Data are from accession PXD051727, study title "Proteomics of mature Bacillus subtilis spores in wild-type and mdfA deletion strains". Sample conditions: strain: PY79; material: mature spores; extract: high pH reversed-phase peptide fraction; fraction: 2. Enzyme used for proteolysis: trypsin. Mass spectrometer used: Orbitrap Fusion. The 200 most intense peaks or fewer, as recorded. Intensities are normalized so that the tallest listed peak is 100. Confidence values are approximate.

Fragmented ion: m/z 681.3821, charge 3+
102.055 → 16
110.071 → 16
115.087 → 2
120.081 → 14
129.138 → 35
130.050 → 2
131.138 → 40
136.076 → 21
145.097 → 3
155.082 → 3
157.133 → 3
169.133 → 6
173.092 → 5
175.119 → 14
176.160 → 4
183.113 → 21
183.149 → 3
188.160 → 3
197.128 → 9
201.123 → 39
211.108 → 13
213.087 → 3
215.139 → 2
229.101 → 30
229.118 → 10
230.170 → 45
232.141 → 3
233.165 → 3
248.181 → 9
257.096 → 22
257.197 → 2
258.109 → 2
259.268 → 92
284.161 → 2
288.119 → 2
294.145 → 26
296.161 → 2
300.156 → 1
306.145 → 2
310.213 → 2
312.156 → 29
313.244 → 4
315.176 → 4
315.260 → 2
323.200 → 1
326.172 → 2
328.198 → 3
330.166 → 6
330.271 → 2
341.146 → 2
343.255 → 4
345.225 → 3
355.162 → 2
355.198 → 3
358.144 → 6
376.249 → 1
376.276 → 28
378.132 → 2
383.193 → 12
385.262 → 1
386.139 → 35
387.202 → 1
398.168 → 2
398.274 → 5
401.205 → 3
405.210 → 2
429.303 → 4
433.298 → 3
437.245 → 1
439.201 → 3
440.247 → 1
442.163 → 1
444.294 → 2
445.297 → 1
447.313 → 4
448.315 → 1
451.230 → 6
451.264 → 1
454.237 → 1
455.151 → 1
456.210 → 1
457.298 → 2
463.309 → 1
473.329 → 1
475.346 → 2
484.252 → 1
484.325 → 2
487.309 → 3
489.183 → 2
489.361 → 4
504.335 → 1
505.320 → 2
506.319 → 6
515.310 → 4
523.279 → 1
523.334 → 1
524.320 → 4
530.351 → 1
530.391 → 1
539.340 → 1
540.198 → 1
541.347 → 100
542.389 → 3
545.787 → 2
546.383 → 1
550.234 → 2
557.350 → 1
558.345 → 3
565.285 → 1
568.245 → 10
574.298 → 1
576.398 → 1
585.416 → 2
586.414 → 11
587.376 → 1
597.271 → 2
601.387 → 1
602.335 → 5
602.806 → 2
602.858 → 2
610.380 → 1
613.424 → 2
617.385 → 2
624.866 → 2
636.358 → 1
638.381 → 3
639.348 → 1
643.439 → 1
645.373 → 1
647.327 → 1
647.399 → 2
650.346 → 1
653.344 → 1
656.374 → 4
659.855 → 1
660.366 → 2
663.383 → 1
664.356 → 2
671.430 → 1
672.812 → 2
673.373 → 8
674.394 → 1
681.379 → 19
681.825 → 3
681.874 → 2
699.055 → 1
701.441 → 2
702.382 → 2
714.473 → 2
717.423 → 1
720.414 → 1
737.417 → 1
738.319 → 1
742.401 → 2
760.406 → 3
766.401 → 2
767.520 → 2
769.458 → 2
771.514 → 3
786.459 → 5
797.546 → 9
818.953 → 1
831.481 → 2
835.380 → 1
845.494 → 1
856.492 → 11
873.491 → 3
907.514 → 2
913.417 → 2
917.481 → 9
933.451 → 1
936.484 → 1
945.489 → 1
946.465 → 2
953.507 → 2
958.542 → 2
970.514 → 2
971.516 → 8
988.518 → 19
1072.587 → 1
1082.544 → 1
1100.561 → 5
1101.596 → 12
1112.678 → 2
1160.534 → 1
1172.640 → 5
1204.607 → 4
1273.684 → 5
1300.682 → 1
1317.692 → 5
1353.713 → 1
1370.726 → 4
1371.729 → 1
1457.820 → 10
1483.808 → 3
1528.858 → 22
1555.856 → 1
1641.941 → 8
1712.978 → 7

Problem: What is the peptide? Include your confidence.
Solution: DLTAIAK[+229.1629]EDSLDPVIGR (secure)

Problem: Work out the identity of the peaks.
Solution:
ion	m/z
y5	541.347
cleaved tag	230.170
tag reporter	131.138
a2	201.123
tag reporter	129.138
b3-H2O	312.156
y12	1528.858
p^3	681.379
E immonium	102.055
y1	175.119
b2-H2O	211.108
b4-H2O	383.193
y8	856.492
b2	229.118
y11	1457.820
int. AK[+229.1629]ED	673.373
y13	1641.941
y9	971.516
y14	1712.978
b3	330.166
b10	1273.684
y10	1100.561
int. K[+229.1629]ED	602.335
y6	656.374
y5-NH3	524.320
y3	345.225
y2	232.141
b4	401.205
y3-NH3	328.198
int. IAK[+229.1629]	542.389
int. AK[+229.1629]E	558.345
y9-H2O	953.507
int. PVI	310.213
y15^2	907.514
y7	769.458
y4	444.294
int. AIAK[+229.1629]	613.424
int. LDP	326.172
b12-H2O^2	742.401
y10-H2O	1082.544
int. IAK[+229.1629]E	671.430
y6-NH3	639.348
y4 isotope	445.297
y11-H2O^2	720.414